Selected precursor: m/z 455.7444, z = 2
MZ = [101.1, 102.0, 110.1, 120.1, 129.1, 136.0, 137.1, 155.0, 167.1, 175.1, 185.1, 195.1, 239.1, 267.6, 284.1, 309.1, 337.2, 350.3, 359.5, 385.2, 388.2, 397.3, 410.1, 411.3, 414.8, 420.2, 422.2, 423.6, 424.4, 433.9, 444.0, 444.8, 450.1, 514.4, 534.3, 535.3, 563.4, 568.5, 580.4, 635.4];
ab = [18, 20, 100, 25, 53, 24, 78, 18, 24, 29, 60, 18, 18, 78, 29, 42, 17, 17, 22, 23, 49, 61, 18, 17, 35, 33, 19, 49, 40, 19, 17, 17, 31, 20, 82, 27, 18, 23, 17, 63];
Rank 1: AGM(ox)THIVR(+10), confident, 99%
Chemical formula: C31[13C]6H65N9[15N]4O11S; Matched intensity: 42%; Backbone bonds with an ion: 7 of 7; Protein: Large ribosomal subunit protein uL3 (RPL3, P39023); Position in protein: 51-58; Observed mass: 909.474 Da
Peaks accounted for:
m/z 101.1: a(2)
m/z 110.1: imm. H
m/z 129.1: b(2)
m/z 167.1: y(1)-H2O
m/z 185.1: y(1)
m/z 284.1: y(2)
m/z 397.3: y(3)
m/z 420.2: y(7)^2+
m/z 514.4: b(5)
m/z 534.3: y(4)
m/z 535.3: y(4) M+1
m/z 635.4: y(5)

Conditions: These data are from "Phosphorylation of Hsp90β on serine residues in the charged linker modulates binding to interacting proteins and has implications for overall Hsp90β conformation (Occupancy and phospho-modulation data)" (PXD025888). Sample origin: Homo sapiens. Data were collected on Orbitrap Fusion. Fragments were measured at unit resolution, so match them within 0.5 m/z.